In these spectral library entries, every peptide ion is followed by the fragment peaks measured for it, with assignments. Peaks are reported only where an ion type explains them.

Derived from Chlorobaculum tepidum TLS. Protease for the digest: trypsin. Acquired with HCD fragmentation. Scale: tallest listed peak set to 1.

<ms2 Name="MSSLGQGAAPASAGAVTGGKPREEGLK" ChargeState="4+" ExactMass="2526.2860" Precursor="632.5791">
<mz>186.087 186.124 191.084 200.102 201.123 216.097 219.079 228.134 238.118 240.134 243.109 256.129 260.197 287.135 288.101 299.172 306.111 317.218 327.166 384.187 386.202 455.224 476.218 535.802 575.648 586.326 635.856 643.288 661.298 671.377 690.879 699.888 714.323 732.334 735.407 778.923 785.359 803.372 805.440 814.441 828.457 853.964 862.968 898.488 898.986 962.518 963.016 1013.571 1070.594 1171.642 1270.708 1341.743 1398.769</mz>
<intensity>0.114 0.039 0.084 0.062 0.120 0.084 0.119 0.057 0.193 0.052 0.049 0.138 0.152 0.105 0.158 0.092 0.060 0.075 0.061 0.052 0.041 0.133 0.049 0.087 0.349 0.367 0.173 0.060 0.132 0.141 0.043 0.686 0.069 0.101 0.329 0.622 0.144 0.162 0.075 0.410 0.329 0.110 1.000 0.099 0.136 0.151 0.218 0.121 0.287 0.514 0.176 0.046 0.083</intensity>
<assignment>"int GQ" "int GK" "a2" "int GAA" "int SL" "int SAG" "b2" "int GAV" "int PAS-H2O" "int AAP" "int GQG" "int PAS" "y2" "int ASAG" "b3-H2O" "int LGQ" "b3" "y3" "int APAS" "int PASAG" "int SLGQ" "int PASAGA" "b5" "y10²⁺" "y18³⁺" "y11²⁺" "y12²⁺" "b7-H2O" "b7" "y13²⁺" "y14-H2O²⁺" "y14²⁺" "b8-H2O" "b8" "y15²⁺" "y16²⁺" "b9-H2O" "b9" "y17-H2O²⁺" "y17²⁺" "y7" "y18-H2O²⁺" "y18²⁺" "y19²⁺" "y19²⁺ iso1" "y21²⁺" "y21²⁺ iso1" "y9" "y10" "y11" "y12" "y13" "y14"</assignment>
</ms2>
Certainty: very high

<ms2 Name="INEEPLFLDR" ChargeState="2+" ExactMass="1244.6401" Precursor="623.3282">
<mz>183.149 200.139 211.107 211.144 216.097 226.081 228.134 241.082 244.092 259.092 273.119 290.145 329.181 340.150 355.124 357.176 358.213 373.135 380.720 403.230 469.191 533.272 550.298 586.326 663.381 742.426 743.408 760.434 871.464 889.477 1000.511 1018.520 1115.537 1132.563</mz>
<intensity>0.037 0.034 0.093 0.039 0.032 0.032 0.206 0.017 0.109 0.025 0.014 0.039 0.014 0.069 0.020 0.105 0.033 0.065 0.051 0.066 0.023 0.015 0.117 0.018 0.054 0.020 0.034 1.000 0.036 0.191 0.053 0.336 0.031 0.203</intensity>
<assignment>"int PL-CO" "a2" "b2-NH3" "int PL" "int NE-CO" "int NE-H2O" "b2" "int EE-H2O" "int NE" "int EE" "y2-NH3" "y2" "a3" "b3-NH3" "int NEE-H2O" "b3" "int PLF" "int NEE" "y6²⁺" "y3" "b4-NH3" "y4-NH3" "y4" "int PLFLD" "y5" "y6-H2O" "y6-NH3" "y6" "y7-H2O" "y7" "y8-H2O" "y8" "y9-NH3" "y9"</assignment>
</ms2>
Certainty: very high

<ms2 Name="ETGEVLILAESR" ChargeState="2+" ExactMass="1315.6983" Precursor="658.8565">
<mz>187.071 203.103 213.086 217.081 229.118 231.096 262.151 286.139 288.119 399.151 417.162 462.229 498.220 575.315 611.302 688.399 801.484 900.552 1086.615</mz>
<intensity>0.483 0.110 0.110 0.089 0.102 0.090 0.223 0.212 0.133 0.288 0.136 0.228 0.148 0.687 0.183 0.644 1.000 0.438 0.342</intensity>
<assignment>"int GE" "a2" "b2-H2O" "int ES" "int EV" "b2" "y2" "int GEV" "b3" "b4-H2O" "b4" "y4" "b5-H2O" "y5" "b6-H2O" "y6" "y7" "y8" "y10"</assignment>
</ms2>
Certainty: very high

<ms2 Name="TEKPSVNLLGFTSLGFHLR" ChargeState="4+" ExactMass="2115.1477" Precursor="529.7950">
<mz>183.113 185.092 186.123 189.087 200.139 201.123 203.102 205.097 214.119 221.128 228.134 231.097 231.111 249.123 258.144 266.150 284.160 288.134 288.203 306.144 315.180 341.181 342.156 359.190 370.184 371.721 378.697 393.178 398.203 408.235 412.255 415.237 425.262 435.240 455.238 456.755 465.761 511.287 539.293 558.801 567.806 572.330 612.326 624.343 629.351 642.345 739.365 742.435 756.388 812.444 829.467 851.455 852.454 869.472 930.514 1077.578 1134.605</mz>
<intensity>0.025 0.059 0.032 0.036 0.108 0.046 0.146 0.180 0.051 0.033 0.035 0.108 0.037 0.048 0.037 0.036 0.064 0.113 0.100 0.080 0.037 0.034 0.030 0.030 0.155 0.086 0.093 0.037 0.099 0.034 0.036 0.140 0.177 0.061 0.030 0.076 0.133 0.096 0.046 0.102 0.264 0.187 0.034 0.066 1.000 0.123 0.065 0.413 0.503 0.042 0.604 0.041 0.043 0.256 0.526 0.036 0.139</intensity>
<assignment>"int SL-H2O" "int PS" "int VN-CO" "int TS" "int NL-CO" "int SL" "a2" "int GF" "int VN" "int FT-CO" "int NL" "b2" "int FT-H2O" "int FT" "int EK" "int PSV-H2O" "int PSV" "int GFT-H2O" "y2" "int GFT" "y5²⁺" "b3-H2O" "int GFH" "b3" "b7-NH3²⁺" "y6²⁺" "b7²⁺" "int GFTS" "int PSVN" "y3-NH3" "int KPSV" "y7²⁺" "y3" "b8²⁺" "int LGFH" "y8-H2O²⁺" "y8²⁺" "b10-H2O²⁺" "y9²⁺" "y10-H2O²⁺" "y10²⁺" "y4" "y5-NH3" "y11²⁺" "y5" "b6" "b7-NH3" "y6" "b7" "y7-NH3" "y7" "b8-H2O" "b8-H2O iso1" "b8" "y8" "y9" "y10"</assignment>
</ms2>
Certainty: very high